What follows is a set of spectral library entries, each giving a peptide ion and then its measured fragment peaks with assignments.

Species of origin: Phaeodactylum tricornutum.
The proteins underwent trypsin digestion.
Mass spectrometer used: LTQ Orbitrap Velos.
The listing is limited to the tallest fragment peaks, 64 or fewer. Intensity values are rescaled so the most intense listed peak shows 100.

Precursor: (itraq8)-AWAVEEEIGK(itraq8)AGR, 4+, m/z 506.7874
102.06  9 (immonium E)
130.07  16
141.09  3
143.12  5
147.11  5
153.11  4
159.09  21 (immonium W)
187.09  4
201.12  4 (internal-VE-CO)
201.18  4
203.18  4
219.19  8
221.19  5
229.12  5 (internal-VE)
231.10  3 (internal-EE-CO)
258.65  4
259.09  5 (internal-EE)
274.69  26
281.67  7
303.18  5 (y3)
305.21  7
314.68  12
317.18  9
323.22  4
366.72  3
368.24  4 (y4++)
376.25  39 (b1)
396.75  31 (y5++)
445.27  3
451.32  15
453.29  22 (y6++)
466.79  10
504.30  13
517.82  28 (y7++)
534.33  6 (a2)
548.37  27
562.33  30 (b2)
573.33  7 (y8-H2O++)
574.86  3
575.36  3
582.34  53 (y8++)
588.85  34
605.36  4 (a3)
624.39  4
633.36  65 (b3)
637.85  22 (y9-H2O++)
638.40  10
638.89  9
646.86  100 (y9++)
672.90  12
681.41  3
681.90  13
687.39  3 (y10-H2O++)
690.42  4
696.39  48 (y10++)
731.91  20 (y11++)
732.42  27 (y11++ isotope)
732.90  3
733.43  5
738.92  10
792.49  4 (y5)
861.48  5 (b5)
988.50  3
990.52  3 (b6)
Confidence: 0.99

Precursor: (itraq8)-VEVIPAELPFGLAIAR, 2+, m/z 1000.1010
110.07  5
136.08  7
139.09  6
141.10  8 (internal-PA-CO)
143.10  9
145.10  9
145.11  9
147.11  5
149.12  8
157.10  6
161.11  5
163.11  4
169.10  7 (internal-PA)
175.12  31 (y1)
201.18  21
203.18  6
205.19  10
219.19  15
221.20  4
223.20  4
229.12  6 (internal-EV)
245.13  4 (internal-PF)
246.16  5 (y2)
298.14  26 (internal-PAE)
302.15  11 (internal-PFG)
304.23  10
305.21  19 (intact tag)
376.28  11 (a1)
383.23  4
387.24  7
394.31  8
404.28  57 (b1)
411.22  16 (internal-IPAE)
412.32  5
415.23  13 (internal-LPFG)
418.29  5
430.28  5 (y4)
458.27  5
486.27  22 (internal-PFGLA)
505.33  15 (a2)
532.32  5
533.32  96 (b2)
599.35  8 (internal-PFGLAI)
600.38  4 (y6)
604.39  14 (a3)
631.39  4
632.39  52 (b3)
712.36  5
717.48  4 (a4)
745.47  19 (b4)
825.45  4
827.48  8 (y8-NH3)
844.50  18 (y8)
896.49  5
957.59  28 (y9)
1042.60  6 (b7)
1157.68  6 (y11)
1237.68  4 (y12-NH3)
1254.72  100 (y12)
1256.70  4
1367.81  23 (y13)
1466.88  15 (y14)
1595.91  23 (y15)
1694.98  23
Confidence: 0.99

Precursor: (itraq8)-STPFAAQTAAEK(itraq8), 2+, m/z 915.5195
139.09  19
141.09  25
143.10  23
145.11  28
147.11  26
149.12  23
157.10  26
159.10  22
161.11  30
163.10  10
175.12  11
201.18  100
203.18  51
205.19  46
217.13  12
219.19  78
221.19  37
223.20  30
245.13  20
305.21  27 (intact tag)
316.17  36 (internal-PFA)
344.17  10
354.17  12
362.23  26
364.24  10 (a1)
374.23  54
387.20  17 (internal-PFAA)
392.24  80 (b1)
425.21  11
431.25  11
443.23  12
449.26  21
451.31  68 (y1)
457.27  11
465.29  22 (a2)
475.28  44 (b2-H2O)
493.29  69 (b2)
515.26  17
580.36  18 (y2)
651.39  27 (y3)
709.41  20 (a4)
722.43  21 (y4)
737.41  41 (b4)
780.46  12
808.45  47 (b5)
823.48  17 (y5)
851.49  10 (a6)
852.47  53
873.52  30
879.48  31 (b6)
884.46  12
899.49  16
1007.54  14 (b7)
1108.59  11 (b8)
1271.63  12
1337.74  16 (y10)
1381.70  15
1399.72  75
1463.71  13
1485.75  10
1525.82  13
1526.83  16
1557.81  13
1559.83  18
Confidence: 0.99

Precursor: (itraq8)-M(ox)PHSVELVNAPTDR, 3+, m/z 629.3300
147.11  6
158.08  7
159.10  8
161.11  11
162.09  9
162.11  50
163.10  10
175.12  18 (y1)
219.19  10
290.14  7 (y2)
305.21  10
329.68  22
343.68  34 (b3++)
378.19  12 (b4-H2O++)
382.23  18
387.20  40 (b4++)
422.73  8
427.73  15 (b5-H2O++)
433.14  7
436.73  26 (b5++)
451.32  17
452.24  20 (b1)
466.28  14
469.26  9
487.26  9
488.25  31 (y4)
489.24  6
489.76  7
501.25  80 (b6++)
525.28  13
543.80  10
548.36  6
557.80  78 (b7++)
558.78  7
559.28  17 (y5)
560.80  39
595.85  28
596.36  65
599.31  7
601.99  7
606.64  7
607.34  41 (b8++)
607.83  15
608.00  84 (precursor-CH4SO+++)
608.66  7
610.31  26
611.30  7
622.68  6
622.99  7
623.33  73 (precursor-H2O+++)
623.66  100 (precursor-NH3+++)
664.35  31 (b9++)
673.33  72 (y6)
699.87  31 (b10++)
717.87  17 (y13++)
763.45  23
772.39  44 (y7)
789.98  10
799.46  9
885.48  25 (y8)
1014.52  35 (y9)
1113.59  16 (y10)
1120.58  12
1200.62  21 (y11)
Confidence: 0.99